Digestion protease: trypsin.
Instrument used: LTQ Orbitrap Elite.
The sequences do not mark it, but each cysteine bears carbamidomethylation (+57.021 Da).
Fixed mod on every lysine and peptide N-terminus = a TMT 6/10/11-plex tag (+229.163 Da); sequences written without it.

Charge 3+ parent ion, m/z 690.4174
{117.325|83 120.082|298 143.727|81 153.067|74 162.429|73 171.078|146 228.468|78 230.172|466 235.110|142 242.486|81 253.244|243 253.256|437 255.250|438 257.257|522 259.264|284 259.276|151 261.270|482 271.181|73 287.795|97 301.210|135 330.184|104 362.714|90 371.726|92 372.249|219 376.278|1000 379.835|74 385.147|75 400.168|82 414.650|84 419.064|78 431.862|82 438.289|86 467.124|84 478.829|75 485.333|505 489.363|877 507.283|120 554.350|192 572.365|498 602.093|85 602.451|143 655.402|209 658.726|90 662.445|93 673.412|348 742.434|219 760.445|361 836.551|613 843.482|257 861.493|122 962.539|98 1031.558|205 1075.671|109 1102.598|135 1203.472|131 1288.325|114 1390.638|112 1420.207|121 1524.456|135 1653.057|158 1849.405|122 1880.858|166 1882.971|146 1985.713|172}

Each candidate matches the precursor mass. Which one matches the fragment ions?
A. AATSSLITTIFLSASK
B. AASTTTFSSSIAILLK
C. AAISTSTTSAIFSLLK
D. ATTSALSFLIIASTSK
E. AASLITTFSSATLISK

The answer is C.

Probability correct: 99%
Identified fragments:
y1 376.278
y2 489.363
y5 836.551
b3 485.333
b4 572.365
cleaved tag 230.172
b6 760.445
b5 673.412
imm F 120.082
b7-H2O 843.482
b6-H2O 742.434
b2 372.249
y10++ 655.402
b9-H2O 1031.558
y8++ 554.350
y3 602.451
int. FS 235.110
b1 301.210
b10-H2O 1102.598
b7 861.493
b8 962.539